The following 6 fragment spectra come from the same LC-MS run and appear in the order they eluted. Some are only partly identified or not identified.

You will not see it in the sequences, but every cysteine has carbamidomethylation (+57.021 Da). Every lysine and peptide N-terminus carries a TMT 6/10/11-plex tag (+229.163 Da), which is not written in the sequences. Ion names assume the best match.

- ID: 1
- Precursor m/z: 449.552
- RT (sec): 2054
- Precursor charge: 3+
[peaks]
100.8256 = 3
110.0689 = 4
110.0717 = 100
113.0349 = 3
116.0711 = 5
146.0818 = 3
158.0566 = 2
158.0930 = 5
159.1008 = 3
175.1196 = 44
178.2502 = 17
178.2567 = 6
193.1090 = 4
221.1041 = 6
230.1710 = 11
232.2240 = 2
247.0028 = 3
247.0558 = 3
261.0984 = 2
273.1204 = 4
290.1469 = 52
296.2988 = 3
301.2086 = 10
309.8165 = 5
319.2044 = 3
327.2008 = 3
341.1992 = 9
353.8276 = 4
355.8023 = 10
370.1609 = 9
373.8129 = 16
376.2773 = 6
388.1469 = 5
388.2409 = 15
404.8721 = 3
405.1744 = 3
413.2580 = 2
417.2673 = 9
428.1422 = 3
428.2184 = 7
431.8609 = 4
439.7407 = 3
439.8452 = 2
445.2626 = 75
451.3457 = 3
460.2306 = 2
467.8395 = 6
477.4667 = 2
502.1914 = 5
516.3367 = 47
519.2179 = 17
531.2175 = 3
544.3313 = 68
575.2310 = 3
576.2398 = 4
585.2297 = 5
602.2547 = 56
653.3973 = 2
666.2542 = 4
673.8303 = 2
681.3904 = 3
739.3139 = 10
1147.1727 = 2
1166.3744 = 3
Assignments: 110.0717 = imm H, 445.2626 = b(3), 544.3313 = b(4), 602.2547 = y(5)-64, 290.1469 = y(2), 516.3367 = a(4), 175.1196 = y(1), 519.2179 = y(4), 388.2409 = b(2), 230.1710 = whole tag, 739.3139 = y(6)-64, 301.2086 = b(1), 341.1992 = b(5)^2, 417.2673 = a(3), 428.2184 = prec-64^3, 502.1914 = y(4)-17, 158.0930 = y(1)-17, 388.1469 = y(3)-17, 273.1204 = y(2)-17, 666.2542 = y(5), 405.1744 = y(3), 681.3904 = b(5), 653.3973 = a(5)
Putative peptide: ASGVHM(+15.99)NN(+0.98)DR (confidence 99%)

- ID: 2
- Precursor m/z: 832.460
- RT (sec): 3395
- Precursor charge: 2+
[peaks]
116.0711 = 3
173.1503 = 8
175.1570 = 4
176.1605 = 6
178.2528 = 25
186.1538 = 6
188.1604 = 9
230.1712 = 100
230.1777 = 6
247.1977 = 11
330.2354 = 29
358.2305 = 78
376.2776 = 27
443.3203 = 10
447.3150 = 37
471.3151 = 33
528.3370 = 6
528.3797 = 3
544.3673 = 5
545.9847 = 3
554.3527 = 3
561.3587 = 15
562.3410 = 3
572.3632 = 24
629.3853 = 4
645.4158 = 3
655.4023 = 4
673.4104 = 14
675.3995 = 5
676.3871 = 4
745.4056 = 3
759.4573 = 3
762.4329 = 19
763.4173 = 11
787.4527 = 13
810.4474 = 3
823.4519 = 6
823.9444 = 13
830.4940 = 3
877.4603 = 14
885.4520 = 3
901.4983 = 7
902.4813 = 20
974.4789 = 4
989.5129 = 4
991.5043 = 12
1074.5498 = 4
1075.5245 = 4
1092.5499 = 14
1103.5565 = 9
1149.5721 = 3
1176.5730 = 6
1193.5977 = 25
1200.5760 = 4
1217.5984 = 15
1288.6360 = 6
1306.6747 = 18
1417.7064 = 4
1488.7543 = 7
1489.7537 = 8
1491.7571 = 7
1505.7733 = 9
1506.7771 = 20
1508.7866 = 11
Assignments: 230.1712 = whole tag, 358.2305 = b(1), 447.3150 = y(2), 471.3151 = b(2), 330.2354 = a(1), 376.2776 = y(1), 1193.5977 = y(9), 572.3632 = b(3), 902.4813 = b(6), 762.4329 = y(5), 1306.6747 = y(10), 561.3587 = y(3), 1217.5984 = b(9), 1092.5499 = y(8), 877.4603 = y(6), 673.4104 = b(4), 787.4527 = b(5), 823.9444 = prec-17^2, 991.5043 = y(7), 443.3203 = a(2), 1103.5565 = b(8), 1288.6360 = b(10), 823.4519 = prec-18^2, 1176.5730 = y(9)-17, 544.3673 = a(3), 675.3995 = y(4), 989.5129 = b(7), 974.4789 = y(7)-17, 1075.5245 = y(8)-17, 655.4023 = b(4)-18, 1074.5498 = y(8)-18, 1200.5760 = b(9)-17, 645.4158 = a(4), 759.4573 = a(5), 554.3527 = b(3)-18, 745.4056 = y(5)-17, 885.4520 = b(6)-17
Putative peptide: QLTTNN(+0.98)SNNAK (confidence 98%)

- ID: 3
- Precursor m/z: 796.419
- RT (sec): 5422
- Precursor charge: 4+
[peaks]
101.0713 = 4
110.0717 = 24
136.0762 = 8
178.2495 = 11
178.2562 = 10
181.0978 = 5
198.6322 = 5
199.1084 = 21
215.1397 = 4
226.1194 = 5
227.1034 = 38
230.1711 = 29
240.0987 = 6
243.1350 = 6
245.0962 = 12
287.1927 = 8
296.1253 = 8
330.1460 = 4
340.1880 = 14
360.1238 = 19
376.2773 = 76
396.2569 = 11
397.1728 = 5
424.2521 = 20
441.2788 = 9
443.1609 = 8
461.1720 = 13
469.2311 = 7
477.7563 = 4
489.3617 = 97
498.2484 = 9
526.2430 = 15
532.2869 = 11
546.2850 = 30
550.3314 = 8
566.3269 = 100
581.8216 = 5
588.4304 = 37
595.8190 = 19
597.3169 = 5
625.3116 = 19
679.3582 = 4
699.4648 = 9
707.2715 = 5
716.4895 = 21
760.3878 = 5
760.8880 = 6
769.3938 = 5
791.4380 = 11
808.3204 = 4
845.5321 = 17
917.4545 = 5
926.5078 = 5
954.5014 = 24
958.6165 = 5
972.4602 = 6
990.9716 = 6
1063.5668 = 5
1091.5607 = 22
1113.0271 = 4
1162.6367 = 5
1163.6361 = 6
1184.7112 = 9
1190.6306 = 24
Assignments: -
Putative peptide: unknown

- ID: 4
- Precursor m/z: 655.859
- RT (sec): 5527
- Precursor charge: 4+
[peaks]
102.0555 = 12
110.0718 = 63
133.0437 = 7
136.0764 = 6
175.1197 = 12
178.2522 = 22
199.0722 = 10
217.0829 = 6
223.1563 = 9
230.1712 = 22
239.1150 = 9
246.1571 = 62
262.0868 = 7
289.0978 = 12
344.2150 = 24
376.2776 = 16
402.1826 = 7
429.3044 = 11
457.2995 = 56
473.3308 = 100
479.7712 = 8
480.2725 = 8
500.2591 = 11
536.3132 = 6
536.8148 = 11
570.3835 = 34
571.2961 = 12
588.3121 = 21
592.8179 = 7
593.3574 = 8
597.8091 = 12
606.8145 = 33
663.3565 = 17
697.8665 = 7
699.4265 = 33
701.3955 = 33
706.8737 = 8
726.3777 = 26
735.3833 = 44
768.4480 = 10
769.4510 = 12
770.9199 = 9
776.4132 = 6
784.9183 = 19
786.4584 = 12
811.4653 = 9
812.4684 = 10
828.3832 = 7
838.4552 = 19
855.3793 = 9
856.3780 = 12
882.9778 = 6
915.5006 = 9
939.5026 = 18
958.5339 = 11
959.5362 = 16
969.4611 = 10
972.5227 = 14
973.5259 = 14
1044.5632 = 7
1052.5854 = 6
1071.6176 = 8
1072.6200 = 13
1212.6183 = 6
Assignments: 110.0718 = imm H, 246.1571 = y(2), 735.3833 = b(12)^2, 606.8145 = b(9)^2, 701.3955 = y(6), 726.3777 = b(12)-18^2, 230.1712 = whole tag, 588.3121 = y(5), 838.4552 = y(7), 784.9183 = b(13)^2, 939.5026 = y(8), 663.3565 = b(10)^2, 571.2961 = b(8)^2, 597.8091 = b(9)-18^2, 102.0555 = imm E, 175.1197 = y(1), 500.2591 = b(6)^2, 811.4653 = y(16)^2, 239.1150 = TH internal, 706.8737 = b(11)^2, 697.8665 = b(11)-18^2, 1052.5854 = y(9), 1212.6183 = b(9), 882.9778 = b(15)-18^2
Putative peptide: QERP(+15.99)QDAAAISGVLTHINLDAR (confidence 65%)

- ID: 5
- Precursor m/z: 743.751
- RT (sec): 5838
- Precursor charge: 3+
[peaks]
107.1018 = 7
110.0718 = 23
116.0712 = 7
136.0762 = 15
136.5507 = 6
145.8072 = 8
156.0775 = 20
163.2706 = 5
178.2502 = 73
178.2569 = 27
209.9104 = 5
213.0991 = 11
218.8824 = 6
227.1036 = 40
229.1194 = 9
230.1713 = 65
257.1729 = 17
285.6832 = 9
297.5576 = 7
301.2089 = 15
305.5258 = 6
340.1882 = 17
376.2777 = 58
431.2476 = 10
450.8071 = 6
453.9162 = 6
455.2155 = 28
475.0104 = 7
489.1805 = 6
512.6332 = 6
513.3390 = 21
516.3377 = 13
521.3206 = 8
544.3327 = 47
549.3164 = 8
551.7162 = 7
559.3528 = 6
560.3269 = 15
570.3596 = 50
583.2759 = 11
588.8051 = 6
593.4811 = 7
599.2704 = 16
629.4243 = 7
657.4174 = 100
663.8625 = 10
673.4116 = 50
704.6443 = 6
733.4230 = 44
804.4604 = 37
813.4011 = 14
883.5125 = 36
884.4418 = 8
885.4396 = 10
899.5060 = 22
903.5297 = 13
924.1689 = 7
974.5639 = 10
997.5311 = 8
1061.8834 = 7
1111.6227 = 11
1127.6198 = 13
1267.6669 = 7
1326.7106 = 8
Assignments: 657.4174 = b(4), 230.1713 = whole tag, 376.2777 = y(1), 570.3596 = y(3), 544.3327 = b(3), 733.4230 = y(4), 804.4604 = y(5), 110.0718 = imm H, 899.5060 = b(6), 513.3390 = y(2), 257.1729 = y(2)^2, 599.2704 = P(+15.99)ELDQ internal, 136.0762 = imm Y, 903.5297 = y(6), 516.3377 = a(3), 1127.6198 = b(8), 431.2476 = b(2), 974.5639 = y(7), 285.6832 = y(3)^2, 229.1194 = LD internal, 1326.7106 = b(10), 629.4243 = a(4)
Putative peptide: NSILP(+15.99)ELDQAVAYGHK (confidence 65%)

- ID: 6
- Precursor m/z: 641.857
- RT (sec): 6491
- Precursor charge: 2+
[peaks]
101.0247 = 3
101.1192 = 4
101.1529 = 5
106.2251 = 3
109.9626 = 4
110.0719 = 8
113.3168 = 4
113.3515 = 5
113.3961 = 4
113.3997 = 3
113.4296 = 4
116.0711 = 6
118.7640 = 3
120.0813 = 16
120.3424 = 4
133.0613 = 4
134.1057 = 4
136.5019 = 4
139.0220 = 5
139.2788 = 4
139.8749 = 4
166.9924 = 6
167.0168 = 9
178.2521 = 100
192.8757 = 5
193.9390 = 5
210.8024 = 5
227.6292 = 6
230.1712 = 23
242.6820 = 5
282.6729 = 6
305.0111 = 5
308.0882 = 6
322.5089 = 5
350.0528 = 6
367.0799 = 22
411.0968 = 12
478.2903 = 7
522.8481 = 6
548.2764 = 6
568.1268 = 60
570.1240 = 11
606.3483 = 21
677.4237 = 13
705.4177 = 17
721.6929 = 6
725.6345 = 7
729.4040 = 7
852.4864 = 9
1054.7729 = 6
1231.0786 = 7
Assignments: 230.1712 = whole tag, 606.3483 = b(4), 705.4177 = b(5), 120.0813 = imm F, 677.4237 = a(5), 852.4864 = b(6), 478.2903 = b(2), 133.0613 = y(1)
Putative peptide: FTAGVFLQGN (confidence 75%)

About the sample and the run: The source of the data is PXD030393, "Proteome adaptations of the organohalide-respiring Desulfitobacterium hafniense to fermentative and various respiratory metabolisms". The sample originates from Desulfitobacterium hafniense DCB-2. Experimental condition: strain: DCB-2; material: cells; extract: OFF-Gel peptide fraction; fraction: 05. Proteolysis: trypsin. Spectra were acquired by HCD fragmentation; the instrument was Orbitrap Fusion Lumos.